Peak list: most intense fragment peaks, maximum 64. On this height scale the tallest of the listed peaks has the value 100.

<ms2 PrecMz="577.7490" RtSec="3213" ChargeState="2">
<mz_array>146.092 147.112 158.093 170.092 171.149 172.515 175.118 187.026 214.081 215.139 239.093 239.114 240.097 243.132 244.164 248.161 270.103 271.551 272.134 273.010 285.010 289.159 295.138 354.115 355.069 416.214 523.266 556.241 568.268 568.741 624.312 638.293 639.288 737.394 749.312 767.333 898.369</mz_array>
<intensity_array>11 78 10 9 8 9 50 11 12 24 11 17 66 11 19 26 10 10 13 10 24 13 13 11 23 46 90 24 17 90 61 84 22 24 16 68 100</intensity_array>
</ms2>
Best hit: QQMEDSFNR [99%]
PTMs: none
Error: +1.1 ppm
Explained intensity: 54%
Source protein: Glycosyltransferase 2-like domain-containing protein (Bd1122, Q6MNV8)
Protein positions: 142-150
Protein's organism: Bdellovibrio bacteriovorus
Marked peaks: y1-NH3 (158.093); y1 (175.118); b2-H2O (239.114); b2-NH3 (240.097); y2-NH3 (272.134); y2 (289.159); y4 (523.266); p-H2O^2+ (568.741); y5 (638.293); y6-H2O (749.312); y6 (767.333); y7 (898.369)

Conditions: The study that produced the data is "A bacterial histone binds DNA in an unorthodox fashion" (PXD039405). The sample: organism: Bdellovibrio bacteriovorus; material: cells; extract: whole cell extract; method: Q Exactive, HCD, 120 min gradient. The protein sample was treated with trypsin for digestion. Fragmentation type: HCD.